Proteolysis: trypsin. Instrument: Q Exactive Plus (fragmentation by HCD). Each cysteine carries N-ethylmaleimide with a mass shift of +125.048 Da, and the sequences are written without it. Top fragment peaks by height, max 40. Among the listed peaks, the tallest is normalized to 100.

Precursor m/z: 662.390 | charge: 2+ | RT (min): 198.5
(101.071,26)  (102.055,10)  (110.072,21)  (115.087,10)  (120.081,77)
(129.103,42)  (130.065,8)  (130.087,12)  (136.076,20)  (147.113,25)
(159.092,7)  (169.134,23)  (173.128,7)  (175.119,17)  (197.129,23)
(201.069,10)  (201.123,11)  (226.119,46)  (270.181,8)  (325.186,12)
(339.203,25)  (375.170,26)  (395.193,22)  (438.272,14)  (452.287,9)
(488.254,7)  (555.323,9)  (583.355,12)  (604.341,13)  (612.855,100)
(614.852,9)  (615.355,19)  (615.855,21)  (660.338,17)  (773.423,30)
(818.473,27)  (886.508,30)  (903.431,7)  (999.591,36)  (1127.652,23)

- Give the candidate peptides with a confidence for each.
  VPQLIITAICK (prob. 99%)

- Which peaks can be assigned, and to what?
  Imm-Q: 101.07
y1-H2O: 129.10
y1-NH3: 130.09
y1: 147.11
a2: 169.13
b2: 197.13
int PQ: 226.12
b3: 325.19
int PQL: 339.20
y2: 375.17
b4: 438.27
int PQLI: 452.29
y3: 488.25
y9-H2O++: 555.32
y10-NH3++: 604.34
y10++: 612.86
y5: 660.34
y6: 773.42
y7: 886.51
y8: 999.59
y9: 1127.65

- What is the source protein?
  Probable Rho GTPase-activating protein CG5521 (CG5521, Q9VB98), residues 1178 to 1188; it is shared, with other genes numbering 1.